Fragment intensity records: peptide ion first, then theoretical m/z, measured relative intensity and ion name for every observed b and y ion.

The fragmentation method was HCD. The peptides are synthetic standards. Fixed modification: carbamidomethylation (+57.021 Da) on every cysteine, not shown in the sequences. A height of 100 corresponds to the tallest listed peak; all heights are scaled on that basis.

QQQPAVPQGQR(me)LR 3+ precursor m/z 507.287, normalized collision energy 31
    257.12 6% <b2>
    385.18 2% <b3>
    434.76 29% <y7 2+>
    484.29 7% <y8 2+>
    519.81 10% <y9 2+>
    568.34 100% <y10 2+>
    632.37 22% <y11 2+>
    696.40 2% <y12 2+>
    868.51 4% <y7>

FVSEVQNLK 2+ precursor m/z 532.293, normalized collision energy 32
    147.11 2% <y1>
    247.14 20% <b2>
    260.20 2% <y2>
    334.18 2% <b3>
    374.24 10% <y3>
    502.30 8% <y4>
    601.37 16% <y5>
    730.41 8% <y6>
    817.44 100% <y7>
    916.51 7% <y8>

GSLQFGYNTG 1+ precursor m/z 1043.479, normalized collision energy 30
    258.14 43% <b3>
    291.13 59% <y3>
    386.20 100% <b4>
    533.27 67% <b5>
    590.29 35% <b6>
    658.28 71% <y6>
    753.36 55% <b7>

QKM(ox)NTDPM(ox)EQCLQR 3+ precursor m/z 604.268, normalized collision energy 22
    175.12 5% <y1>
    303.18 4% <y2>
    367.66 5% <b6 2+>
    416.26 4% <y3>
    417.20 1% <y6 2+>
    489.70 5% <b8 2+>
    539.24 100% <y8 2+>
    554.23 5% <b9 2+>
    576.29 12% <y4>
    596.76 6% <y9 2+>
    618.26 5% <b10 2+>
    619.29 3% <b5>
    698.27 3% <b11 2+>
    704.35 9% <y5>
    734.31 24% <b6>
    754.81 1% <b12 2+>
    777.82 3% <y12 2+>
    818.84 1% <b13 2+>
    833.39 10% <y6>
    980.43 1% <y7>
    1077.48 4% <y8>